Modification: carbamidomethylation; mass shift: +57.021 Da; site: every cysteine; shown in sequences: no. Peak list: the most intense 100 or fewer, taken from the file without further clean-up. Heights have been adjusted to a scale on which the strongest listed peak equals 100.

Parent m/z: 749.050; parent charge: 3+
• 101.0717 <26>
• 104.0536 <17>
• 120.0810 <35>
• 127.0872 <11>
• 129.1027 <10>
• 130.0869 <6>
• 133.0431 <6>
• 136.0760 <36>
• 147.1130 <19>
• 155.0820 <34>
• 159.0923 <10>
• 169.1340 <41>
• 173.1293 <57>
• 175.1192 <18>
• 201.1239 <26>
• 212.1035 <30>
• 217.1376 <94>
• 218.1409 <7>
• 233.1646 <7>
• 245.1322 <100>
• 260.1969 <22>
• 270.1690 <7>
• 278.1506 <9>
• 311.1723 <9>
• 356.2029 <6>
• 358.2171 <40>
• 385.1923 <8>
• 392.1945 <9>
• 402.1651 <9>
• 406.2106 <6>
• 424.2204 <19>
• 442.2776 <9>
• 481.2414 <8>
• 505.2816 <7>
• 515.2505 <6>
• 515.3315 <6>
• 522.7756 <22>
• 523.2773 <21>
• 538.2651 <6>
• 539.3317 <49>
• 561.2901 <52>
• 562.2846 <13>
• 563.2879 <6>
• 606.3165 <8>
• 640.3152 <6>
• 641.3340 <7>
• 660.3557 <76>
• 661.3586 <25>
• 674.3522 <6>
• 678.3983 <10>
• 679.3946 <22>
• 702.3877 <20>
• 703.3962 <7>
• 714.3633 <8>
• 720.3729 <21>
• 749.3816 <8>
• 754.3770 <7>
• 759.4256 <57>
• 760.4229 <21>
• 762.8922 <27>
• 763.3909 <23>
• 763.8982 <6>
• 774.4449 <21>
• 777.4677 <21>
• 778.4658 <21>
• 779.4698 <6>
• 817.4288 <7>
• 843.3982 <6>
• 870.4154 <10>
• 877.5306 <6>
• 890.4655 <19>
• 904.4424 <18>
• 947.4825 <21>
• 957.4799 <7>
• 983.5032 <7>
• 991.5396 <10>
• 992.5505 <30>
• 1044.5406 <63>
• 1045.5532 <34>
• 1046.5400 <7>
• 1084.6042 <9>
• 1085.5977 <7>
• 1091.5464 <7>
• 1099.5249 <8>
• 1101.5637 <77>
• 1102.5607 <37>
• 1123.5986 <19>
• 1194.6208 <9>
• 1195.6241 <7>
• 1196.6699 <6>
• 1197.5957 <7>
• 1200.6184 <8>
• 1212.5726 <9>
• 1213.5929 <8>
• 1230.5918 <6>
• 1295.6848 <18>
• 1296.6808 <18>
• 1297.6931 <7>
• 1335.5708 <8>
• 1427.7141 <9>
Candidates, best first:
1) IMLFTGGPPTQGPGMVVGDELK via the M+1 peak	90%
Formula: C100H162N24O30S2
Calculated monoisotopic mass: 2243.1330 Da
Bonds covered: 14 of 21
From protein: Protein transport protein Sec23B (SEC23B, Q15437)
Taxon: Homo sapiens
Precursor neutral mass: 2244.128 Da (M+1 peak)
Peak labels:
- 147.11: y1
- 260.20: y2
- 561.29: y5
- 660.36: y6
- 759.43: y7
- 890.47: y8
- 947.48: y9
- 1044.54: y10
- 522.78: y10++
- 1101.56: y11
- 1427.71: y14
- 714.36: y14++
- 762.89: y15++
- 245.13: b2
- 358.22: b3
- 505.28: b4
- 720.37: b7
- 817.43: b8
- 1200.62: b12
- 129.10: y1-H2O
- 130.09: y1-NH3
- 606.32: y12-H2O++
- 754.38: y15-NH3++
- 217.14: a2
- 127.09: internal-GP-CO
- 155.08: internal-GP
- 212.10: internal-GGP
- 385.19: internal-PGMV
- 424.22: internal-PPTQ
- 481.24: internal-PPTQG
- 538.27: internal-PTQGPG
- 101.07: Q immonium
- 104.05: M immonium
- 120.08: F immonium
- 218.14: a2 isotope
- 523.28: y10++ isotope
- 661.36: y6 isotope
- 760.42: y7 isotope
- 763.39: y15++ isotope
- 763.90: y15++ 2nd isotope
- 1045.55: y10 isotope
- 1102.56: y11 isotope

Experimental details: The biological material was derived from Homo sapiens. Conditions of this sample: material: cell line. The enzyme used for digestion was trypsin. Fragmentation used: HCD.